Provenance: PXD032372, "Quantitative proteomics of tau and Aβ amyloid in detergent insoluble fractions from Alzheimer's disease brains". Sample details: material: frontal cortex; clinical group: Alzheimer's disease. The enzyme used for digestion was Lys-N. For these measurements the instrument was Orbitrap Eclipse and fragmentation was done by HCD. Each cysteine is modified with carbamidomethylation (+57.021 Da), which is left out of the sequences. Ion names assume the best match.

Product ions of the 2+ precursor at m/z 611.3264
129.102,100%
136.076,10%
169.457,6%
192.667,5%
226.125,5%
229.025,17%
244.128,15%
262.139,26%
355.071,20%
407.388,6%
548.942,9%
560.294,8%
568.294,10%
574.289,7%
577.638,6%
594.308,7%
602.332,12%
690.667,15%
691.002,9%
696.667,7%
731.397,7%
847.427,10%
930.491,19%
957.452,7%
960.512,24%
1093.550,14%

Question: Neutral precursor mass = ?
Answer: From (m/z − 1.00728) × 2 we get 1220.638 Da.

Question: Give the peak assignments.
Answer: [(262.14, "y2 +KD"), (731.40, "y7"), (930.49, "y9 +AQ"), (1093.55, "y10 +Y"), (847.43, "b8"), (960.51, "b9 +L"), (244.13, "y2-H2O"), (136.08, "imm. Y")]

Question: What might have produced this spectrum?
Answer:
1. KYAQEVAGLKD: firm, 99%

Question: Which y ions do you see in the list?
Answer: y2, y7, y9 and y10.

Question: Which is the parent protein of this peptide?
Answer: CAP-Gly domain-containing linker protein 2 (CLIP2, Q9UDT6), residues 587 to 597.

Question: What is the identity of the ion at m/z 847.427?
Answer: The signal at m/z 847.427 corresponds to b8, namely the first 8 residues (KYAQEVAG), charge 1+.